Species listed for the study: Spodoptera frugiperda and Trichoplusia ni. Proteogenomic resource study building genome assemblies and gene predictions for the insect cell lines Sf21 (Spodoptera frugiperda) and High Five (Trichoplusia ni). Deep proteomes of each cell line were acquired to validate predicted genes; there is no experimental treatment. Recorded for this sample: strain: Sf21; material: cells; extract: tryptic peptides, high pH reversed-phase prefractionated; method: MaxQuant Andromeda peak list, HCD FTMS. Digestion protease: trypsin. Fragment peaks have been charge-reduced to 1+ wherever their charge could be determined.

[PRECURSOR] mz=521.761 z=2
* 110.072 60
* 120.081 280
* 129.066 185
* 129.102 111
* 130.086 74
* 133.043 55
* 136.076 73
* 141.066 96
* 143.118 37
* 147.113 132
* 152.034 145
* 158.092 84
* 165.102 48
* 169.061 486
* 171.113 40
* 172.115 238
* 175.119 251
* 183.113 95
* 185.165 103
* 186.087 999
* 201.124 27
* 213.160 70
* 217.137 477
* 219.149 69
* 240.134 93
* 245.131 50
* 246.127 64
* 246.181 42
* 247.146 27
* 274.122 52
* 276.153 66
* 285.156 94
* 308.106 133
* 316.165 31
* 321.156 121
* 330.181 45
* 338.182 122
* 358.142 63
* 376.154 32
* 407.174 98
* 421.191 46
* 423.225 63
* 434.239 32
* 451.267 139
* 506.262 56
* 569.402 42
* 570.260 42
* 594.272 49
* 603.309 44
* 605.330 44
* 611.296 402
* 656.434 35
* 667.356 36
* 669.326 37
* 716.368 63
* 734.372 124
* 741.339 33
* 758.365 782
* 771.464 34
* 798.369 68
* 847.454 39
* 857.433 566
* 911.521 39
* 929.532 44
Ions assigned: b(2) (186.087), y(5) (758.365), y(6) (857.433), b(2)-NH3 (169.061), y(4) (611.296), immonium F (120.081), y(1) (175.119), y(3) (451.267), int(FC(+57.02)) (308.106), y(2) (338.182), y(2)-NH3 (321.156), int(VFC(+57.02)) (407.174), b(3) (285.156), a(2) (158.092), immonium Y (136.076), int(VF-CO) (219.149), int(C(+57.02)I-CO) (246.127), immonium C(cam) (133.043), int(C(+57.02)I) (274.122), y(4)-NH3 (594.272), int(FC(+57.02)I) (421.191), y(5)-NH3 (741.339), y(3)-NH3 (434.239), int(VF) (247.146)
Rank 1: GQVFC(+57.02)IYR - 0.99
PTMs: carbamidomethylation on C5 | Formula: C47H71N13O12S | Calculated mass: 1041.5066 Da | Intensity explained: 61% | Bonds covered: 6 of 7